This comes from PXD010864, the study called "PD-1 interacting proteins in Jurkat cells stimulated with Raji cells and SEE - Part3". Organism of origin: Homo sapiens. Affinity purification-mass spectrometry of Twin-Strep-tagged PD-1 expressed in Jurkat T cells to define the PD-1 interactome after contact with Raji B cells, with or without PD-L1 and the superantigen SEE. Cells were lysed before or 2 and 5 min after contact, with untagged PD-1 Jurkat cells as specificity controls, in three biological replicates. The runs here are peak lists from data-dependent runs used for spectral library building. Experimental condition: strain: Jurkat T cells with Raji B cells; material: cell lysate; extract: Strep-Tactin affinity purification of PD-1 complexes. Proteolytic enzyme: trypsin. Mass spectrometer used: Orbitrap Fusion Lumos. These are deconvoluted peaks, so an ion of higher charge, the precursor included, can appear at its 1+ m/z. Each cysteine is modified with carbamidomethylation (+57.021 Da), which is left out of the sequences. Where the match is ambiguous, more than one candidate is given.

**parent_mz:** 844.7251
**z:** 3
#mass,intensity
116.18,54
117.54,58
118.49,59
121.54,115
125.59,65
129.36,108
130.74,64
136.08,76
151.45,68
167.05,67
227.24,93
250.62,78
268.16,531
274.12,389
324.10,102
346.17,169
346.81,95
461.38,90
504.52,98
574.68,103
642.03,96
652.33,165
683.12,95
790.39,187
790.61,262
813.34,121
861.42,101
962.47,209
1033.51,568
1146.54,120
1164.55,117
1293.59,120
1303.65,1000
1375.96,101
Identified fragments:
790.39: y8
861.42: y9 +A
962.47: y10 +T
1033.51: y11 +A
1164.55: y12 +M
1293.59: y13 +E
274.12: b2 +LC
1146.54: y12-H2O
136.08: immonium Y
Candidate: LCYVALDFEQEMATAASSSS(-h2o)LEK
ID confidence: 0.10
Not ruled out: LCYVALDFEQEMATAAS(-h2o)SSSLEK (0.10); LCYVALDFEQEMATAASSS(-h2o)SLEK (0.10); LCYVALDFEQEMATAASS(-h2o)SSLEK (0.10)
Positional isomers that this scan does not fully resolve.
Precursor neutral mass: 2531.153 Da